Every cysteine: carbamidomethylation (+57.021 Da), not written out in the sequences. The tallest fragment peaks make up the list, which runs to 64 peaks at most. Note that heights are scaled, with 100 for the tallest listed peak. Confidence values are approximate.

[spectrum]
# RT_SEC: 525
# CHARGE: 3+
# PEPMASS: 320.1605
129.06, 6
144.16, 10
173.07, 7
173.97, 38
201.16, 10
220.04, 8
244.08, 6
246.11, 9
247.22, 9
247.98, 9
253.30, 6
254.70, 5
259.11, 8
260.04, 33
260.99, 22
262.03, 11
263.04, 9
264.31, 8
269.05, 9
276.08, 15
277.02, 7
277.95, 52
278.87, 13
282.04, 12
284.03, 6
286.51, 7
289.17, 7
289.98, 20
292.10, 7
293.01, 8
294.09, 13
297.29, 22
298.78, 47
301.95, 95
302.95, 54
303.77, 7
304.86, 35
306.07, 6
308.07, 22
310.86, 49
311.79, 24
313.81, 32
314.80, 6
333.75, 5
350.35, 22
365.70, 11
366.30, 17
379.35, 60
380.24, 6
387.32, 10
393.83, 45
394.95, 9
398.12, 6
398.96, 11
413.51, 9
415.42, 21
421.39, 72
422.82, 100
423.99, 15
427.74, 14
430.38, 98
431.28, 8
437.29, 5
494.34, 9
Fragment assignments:
294.09: y(2) +M[Oxidation]K
494.34: y(4) +AE
297.29: y(5)++ +V
365.70: y(6)++ +H
430.38: y(7)++ +E
129.06: y(1)-H2O
201.16: a(2)
Leading candidate: VEHVAEM[Oxidation]K (30%); alternatively none of these (70%)

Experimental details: The sample was taken from Bacillus subtilis subsp. subtilis str. 168. The sample: strain: 168 trp+; material: cells (intracellular proteins); extract: Lys-C digest; method: LTQ Orbitrap Elite, CID. Fragmentation = CID. Fragment masses are of low resolution, good to about 0.5 m/z.